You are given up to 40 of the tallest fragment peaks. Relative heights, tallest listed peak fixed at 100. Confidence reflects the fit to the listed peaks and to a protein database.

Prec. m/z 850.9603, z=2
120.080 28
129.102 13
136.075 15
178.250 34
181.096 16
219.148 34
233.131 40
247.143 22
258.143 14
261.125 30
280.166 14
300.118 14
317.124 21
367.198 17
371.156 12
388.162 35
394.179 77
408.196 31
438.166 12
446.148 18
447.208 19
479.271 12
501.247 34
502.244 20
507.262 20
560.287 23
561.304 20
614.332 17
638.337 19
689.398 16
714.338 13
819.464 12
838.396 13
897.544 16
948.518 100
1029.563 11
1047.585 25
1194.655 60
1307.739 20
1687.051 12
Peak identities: immonium F at 120.080 | y1-H2O at 129.102 | immonium Y at 136.075 | a2 at 219.148 | internal-M(ox)I-CO at 233.131 | b2 at 247.143 | y2-H2O at 258.143 | internal-M(ox)I at 261.125 | b3 at 394.179 | internal-M(ox)IF at 408.196 | a4 at 479.271 | b4 at 507.262 | internal-PYWL at 560.287 | b6-CH4SO at 689.398 | y7 at 948.518 | y8 at 1047.585 | y9 at 1194.655 | y10 at 1307.739
Potential peptides:
#1 FVM(ox)IFVPYWLLEK | 90%
Mods: oxidation on M3
Elemental formula: C87H125N15O18S
Precursor mass error: +0.7 ppm
Order taken from the database: F1-V2, P7-K13

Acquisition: Sample conditions: organism: Saccharomyces cerevisiae. The peptides come from proteins digested with trypsin. Peptides were fragmented with HCD.